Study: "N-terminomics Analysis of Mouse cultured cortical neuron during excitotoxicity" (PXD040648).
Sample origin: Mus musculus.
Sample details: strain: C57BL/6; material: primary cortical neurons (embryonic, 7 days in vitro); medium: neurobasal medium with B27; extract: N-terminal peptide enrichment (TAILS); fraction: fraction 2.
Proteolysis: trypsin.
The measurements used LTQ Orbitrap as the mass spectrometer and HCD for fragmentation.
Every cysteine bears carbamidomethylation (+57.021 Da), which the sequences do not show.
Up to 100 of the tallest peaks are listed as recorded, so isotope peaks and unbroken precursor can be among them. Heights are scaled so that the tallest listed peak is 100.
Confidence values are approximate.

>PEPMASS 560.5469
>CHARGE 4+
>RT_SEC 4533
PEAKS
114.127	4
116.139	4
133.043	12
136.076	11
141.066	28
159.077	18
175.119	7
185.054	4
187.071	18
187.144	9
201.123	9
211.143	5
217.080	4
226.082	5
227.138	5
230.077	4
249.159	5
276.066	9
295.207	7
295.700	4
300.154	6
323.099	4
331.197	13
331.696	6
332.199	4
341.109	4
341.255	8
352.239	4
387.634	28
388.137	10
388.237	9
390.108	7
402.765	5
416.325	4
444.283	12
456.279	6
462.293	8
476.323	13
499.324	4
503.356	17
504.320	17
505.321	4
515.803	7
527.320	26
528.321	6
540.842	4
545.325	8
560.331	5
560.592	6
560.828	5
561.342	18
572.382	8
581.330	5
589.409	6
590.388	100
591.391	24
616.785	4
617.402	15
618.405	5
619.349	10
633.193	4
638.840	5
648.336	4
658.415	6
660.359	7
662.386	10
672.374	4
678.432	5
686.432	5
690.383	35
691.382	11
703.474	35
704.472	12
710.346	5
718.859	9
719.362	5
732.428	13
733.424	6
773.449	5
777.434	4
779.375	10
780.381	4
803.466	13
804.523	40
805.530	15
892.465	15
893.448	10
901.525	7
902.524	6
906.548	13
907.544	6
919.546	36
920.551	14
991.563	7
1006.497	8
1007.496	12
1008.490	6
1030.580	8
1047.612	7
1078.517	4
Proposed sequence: ADLAK[Dimethyl]YICDNQDTISSK[Dimethyl]LK (prob. 0.65); ADLAK[Dimethyl]YICDNQDTISSKLK[Dimethyl] (prob. 0.25)
The doubt is over which residue is modified.
From protein: Albumin (ALB, P02769); Position in protein: 281-299; Precursor neutral mass: 2238.158 Da
Labelled peaks, assuming the first: immonium C(cam) = 133.04; immonium Y = 136.08; a2 = 159.08; b2 = 187.07; internal IS = 201.12; internal DT = 217.08; internal DN = 230.08; internal CD = 276.07; y5(2+) = 295.70; b3 = 300.15; internal SSK[Dimethyl] = 331.20; internal SSK[Dimethyl] 13C = 332.20; internal LAK[Dimethyl] = 341.26; y6(2+) = 352.24; internal CDN = 390.11; y7(2+) = 402.77; y3 = 416.33; internal ISSK[Dimethyl] = 444.28; internal DLAK[Dimethyl] = 456.28; a5 = 499.32; y4 = 503.36; internal LAK[Dimethyl]Y = 504.32; internal LAK[Dimethyl]Y 13C = 505.32; b5 = 527.32; b5 13C = 528.32; y5-H2O = 572.38; y10(2+) = 581.33; y5 = 590.39; y5 13C = 591.39; y11(2+) = 638.84; a6 = 662.39; b6-H2O = 672.37; b6 = 690.38; b6 13C = 691.38; y6 = 703.47; y6 13C = 704.47; y12-NH3(2+) = 710.35; y12(2+) = 718.86; y12(2+) 13C = 719.36; b7 = 803.47; y7 = 804.52; y7 13C = 805.53; y8-H2O = 901.53; y8-H2O 13C = 902.52; y8 = 919.55; y8 13C = 920.55; y9-NH3 = 1030.58; y9 = 1047.61; b9 = 1078.52